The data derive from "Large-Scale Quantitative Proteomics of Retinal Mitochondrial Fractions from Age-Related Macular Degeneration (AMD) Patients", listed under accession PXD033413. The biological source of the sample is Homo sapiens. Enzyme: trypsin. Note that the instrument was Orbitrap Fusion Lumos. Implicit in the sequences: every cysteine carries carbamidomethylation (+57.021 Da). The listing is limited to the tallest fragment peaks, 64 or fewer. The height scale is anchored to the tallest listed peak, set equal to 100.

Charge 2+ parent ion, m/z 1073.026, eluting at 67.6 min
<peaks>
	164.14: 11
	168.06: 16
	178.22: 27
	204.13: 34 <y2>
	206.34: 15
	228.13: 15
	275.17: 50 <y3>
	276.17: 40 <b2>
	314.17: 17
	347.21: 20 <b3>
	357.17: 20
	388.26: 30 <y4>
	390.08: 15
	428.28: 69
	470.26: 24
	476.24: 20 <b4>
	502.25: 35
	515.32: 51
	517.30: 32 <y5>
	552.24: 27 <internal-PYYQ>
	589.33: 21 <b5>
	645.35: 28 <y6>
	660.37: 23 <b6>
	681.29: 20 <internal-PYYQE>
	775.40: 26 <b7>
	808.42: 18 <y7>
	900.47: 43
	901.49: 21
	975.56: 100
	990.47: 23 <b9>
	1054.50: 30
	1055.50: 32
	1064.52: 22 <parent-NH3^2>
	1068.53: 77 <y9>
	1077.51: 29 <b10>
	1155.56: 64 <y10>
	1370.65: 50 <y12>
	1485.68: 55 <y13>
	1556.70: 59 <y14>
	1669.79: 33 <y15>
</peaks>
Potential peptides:
1. FKAELADSQSPYYQELAGK (confidence 99%)
PTMs: none
Chemical formula: C97H145N23O32
Source protein: Interphotoreceptor matrix proteoglycan 1 (IMPG1, Q17R60)
Residues: 247-265
Species: Homo sapiens
Observed mass: 2144.037 Da